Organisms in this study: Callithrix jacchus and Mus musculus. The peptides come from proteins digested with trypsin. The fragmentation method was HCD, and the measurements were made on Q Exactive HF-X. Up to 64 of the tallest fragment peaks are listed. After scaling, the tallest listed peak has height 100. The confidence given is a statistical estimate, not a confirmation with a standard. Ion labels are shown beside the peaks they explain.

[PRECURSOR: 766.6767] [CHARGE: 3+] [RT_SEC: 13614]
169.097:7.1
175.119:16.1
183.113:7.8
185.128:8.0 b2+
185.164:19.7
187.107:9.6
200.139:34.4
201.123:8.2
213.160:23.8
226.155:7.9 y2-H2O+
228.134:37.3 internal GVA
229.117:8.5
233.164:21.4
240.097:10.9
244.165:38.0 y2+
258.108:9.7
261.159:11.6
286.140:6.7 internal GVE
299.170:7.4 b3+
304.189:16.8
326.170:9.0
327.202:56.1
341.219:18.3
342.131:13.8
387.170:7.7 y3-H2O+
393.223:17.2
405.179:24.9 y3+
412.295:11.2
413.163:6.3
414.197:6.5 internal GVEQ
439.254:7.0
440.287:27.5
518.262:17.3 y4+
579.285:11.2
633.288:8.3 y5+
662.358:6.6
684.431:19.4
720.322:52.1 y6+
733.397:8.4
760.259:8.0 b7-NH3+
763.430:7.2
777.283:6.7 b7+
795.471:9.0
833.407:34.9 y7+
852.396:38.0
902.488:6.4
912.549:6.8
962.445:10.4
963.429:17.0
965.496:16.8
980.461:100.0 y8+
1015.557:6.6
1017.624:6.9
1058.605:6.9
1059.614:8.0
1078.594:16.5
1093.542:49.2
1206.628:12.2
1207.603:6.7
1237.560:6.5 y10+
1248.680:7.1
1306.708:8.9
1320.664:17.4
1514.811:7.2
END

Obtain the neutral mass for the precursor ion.
2297.008 Da. Working: subtract the proton mass 1.00728 from the m/z, then multiply by 3.

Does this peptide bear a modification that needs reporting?
Yes, namely carboxymethylation on C4, carboxymethylation on C5 and carboxymethylation on C19.

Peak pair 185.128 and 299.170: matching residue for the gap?
The gap is 114.042, which matches asparagine (N), residue mass 114.043.

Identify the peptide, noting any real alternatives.
ALNC[+58.0055]C[+58.0055]GVAGGVEQFISDIC[+58.0055]PK (confident, 99%)

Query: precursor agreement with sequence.
Against the calculated m/z of 766.6744, the error is +3.0 ppm.

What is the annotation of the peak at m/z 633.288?
That's y5+ at m/z 633.288, in other words the last 5 residues (DICPK), charge 1+.